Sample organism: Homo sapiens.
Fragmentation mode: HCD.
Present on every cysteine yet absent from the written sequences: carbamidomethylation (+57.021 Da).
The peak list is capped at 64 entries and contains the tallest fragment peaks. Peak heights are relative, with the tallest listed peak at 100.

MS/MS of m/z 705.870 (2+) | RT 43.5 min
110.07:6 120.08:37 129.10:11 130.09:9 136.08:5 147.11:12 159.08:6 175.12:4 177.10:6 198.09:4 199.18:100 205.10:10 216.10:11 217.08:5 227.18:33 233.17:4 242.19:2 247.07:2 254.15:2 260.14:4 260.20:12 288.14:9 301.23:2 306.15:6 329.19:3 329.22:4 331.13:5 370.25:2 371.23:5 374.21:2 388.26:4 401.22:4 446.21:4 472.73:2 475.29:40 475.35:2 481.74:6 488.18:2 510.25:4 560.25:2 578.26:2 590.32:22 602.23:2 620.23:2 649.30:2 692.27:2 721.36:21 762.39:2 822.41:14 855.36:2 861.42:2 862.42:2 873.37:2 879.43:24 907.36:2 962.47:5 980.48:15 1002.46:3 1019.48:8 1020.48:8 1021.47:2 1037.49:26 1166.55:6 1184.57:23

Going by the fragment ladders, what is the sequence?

Precursor (2+) at m/z 705.870: neutral mass 1409.725 Da.

Reading the y ions from the C-terminus, with water plus a proton (19.018) as the start:
y1 147.11: +128.09 = K
y2 260.20: +113.09 = L/I
y3 388.26: +128.06 = Q
y4 475.29: +87.03 = S
y5 590.32: +115.03 = D
y6 721.36: +131.04 = M
y7 822.41: +101.05 = T
y8 879.43: +57.02 = G
y9 980.48: +101.05 = T
y10 1037.49: +57.01 = G
y11 1184.57: +147.08 = F
Last y ion to MH+: 226.16 = maybe L/I + L/I

That gives [226.16 Da]FGTGTMDSQLK; these steps do not settle the rest. Any L could be I.

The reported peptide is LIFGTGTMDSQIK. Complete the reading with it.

LI accounts for the 226.16 gap (calc. 226.168).
Peptide mass: 1409.722 Da (calculated).

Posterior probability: 99%
Labelled peaks: 120.08 (imm F), 129.10 (y1-H2O), 130.09 (y1-NH3), 147.11 (y1), 159.08 (internal GT), 177.10 (internal FG-CO), 198.09 (internal SQ-H2O), 199.18 (a2), 205.10 (internal FG), 216.10 (internal SQ), 227.18 (b2), 242.19 (y2-H2O), 247.07 (internal MD), 260.20 (y2), 288.14 (internal FGT-H2O), 306.15 (internal FGT), 331.13 (internal DSQ), 370.25 (y3-H2O), 371.23 (y3-NH3), 388.26 (y3), 475.29 (y4), 481.74 (y9-H2O 2+), 510.25 (y10-H2O 2+), 590.32 (y5), 721.36 (y6), 822.41 (y7), 861.42 (y8-H2O), 879.43 (y8), 962.47 (y9-H2O), 980.48 (y9), 1019.48 (y10-H2O), 1020.48 (y10-H2O 13C), 1037.49 (y10), 1166.55 (y11-H2O), 1184.57 (y11)